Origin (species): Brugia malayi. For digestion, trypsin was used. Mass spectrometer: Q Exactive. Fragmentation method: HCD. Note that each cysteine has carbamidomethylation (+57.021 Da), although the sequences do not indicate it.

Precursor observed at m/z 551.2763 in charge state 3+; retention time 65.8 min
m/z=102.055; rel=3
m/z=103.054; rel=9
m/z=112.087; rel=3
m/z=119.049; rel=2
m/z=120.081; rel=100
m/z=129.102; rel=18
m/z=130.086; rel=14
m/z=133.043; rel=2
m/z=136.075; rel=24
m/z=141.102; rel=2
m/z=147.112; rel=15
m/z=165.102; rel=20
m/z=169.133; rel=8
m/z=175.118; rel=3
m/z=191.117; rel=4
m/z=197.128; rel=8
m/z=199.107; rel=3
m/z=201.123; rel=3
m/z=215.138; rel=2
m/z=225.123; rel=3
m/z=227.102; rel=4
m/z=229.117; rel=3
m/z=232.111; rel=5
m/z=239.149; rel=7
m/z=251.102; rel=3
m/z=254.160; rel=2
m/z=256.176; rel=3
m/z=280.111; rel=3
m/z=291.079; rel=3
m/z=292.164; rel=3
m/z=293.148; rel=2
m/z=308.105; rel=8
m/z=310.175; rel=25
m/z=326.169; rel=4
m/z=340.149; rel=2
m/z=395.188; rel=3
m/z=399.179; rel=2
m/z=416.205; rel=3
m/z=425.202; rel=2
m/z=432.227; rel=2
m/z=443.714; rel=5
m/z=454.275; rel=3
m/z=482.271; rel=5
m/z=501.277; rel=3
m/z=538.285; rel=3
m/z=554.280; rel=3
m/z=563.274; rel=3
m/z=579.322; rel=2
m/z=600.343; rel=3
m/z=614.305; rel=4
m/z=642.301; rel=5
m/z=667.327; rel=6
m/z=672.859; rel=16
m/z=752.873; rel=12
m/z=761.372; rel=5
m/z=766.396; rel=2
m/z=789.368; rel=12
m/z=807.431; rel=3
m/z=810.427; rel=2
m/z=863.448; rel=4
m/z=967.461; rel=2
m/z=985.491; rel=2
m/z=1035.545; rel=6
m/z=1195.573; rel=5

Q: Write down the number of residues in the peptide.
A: 13 amino acid residues.

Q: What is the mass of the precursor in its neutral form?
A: First m/z − 1.00728, then × 3: 1650.807 Da.

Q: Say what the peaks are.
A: 147.112 is y1+ +K, 310.175 is y2+ +Y, 425.202 is y3+ +D, 538.285 is y4+ +L, 667.327 is y5+ +E, 766.396 is y6+ +V, 863.448 is y7+ +P, 432.227 is y7++, 672.859 is y11++, 752.873 is y12++ +C, 308.105 is b2+ +FC, 563.274 is b4+ +VR, 789.368 is b6+ +PE, 395.188 is b6++, 443.714 is b7++ +P, 985.491 is b8+ +V, 614.305 is b10++ +EL, 129.102 is y1-H2O+, 130.086 is y1-NH3+, 292.164 is y2-H2O+, 293.148 is y2-NH3+, 280.111 is a2+, 761.372 is a6+, 169.133 is internal PV-CO, 197.128 is internal PV, 199.107 is internal PE-CO, 201.123 is internal VE-CO, 227.102 is internal PE, 229.117 is internal VE, 254.160 is internal RP, 256.176 is internal VR, 326.169 is internal EPV, 416.205 is internal CVR, 482.271 is internal VRPE, 554.280 is internal PVELD, 102.055 is E immonium, 112.087 is R-NH3 immonium, 120.081 is F immonium, 133.043 is C(cam) immonium, 136.075 is Y immonium

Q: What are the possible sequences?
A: FCVRPEPVELDYK
P(correct): 99%
Other candidates: none

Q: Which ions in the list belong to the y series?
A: y1, y2, y3, y4, y5, y6, y7, y11 and y12.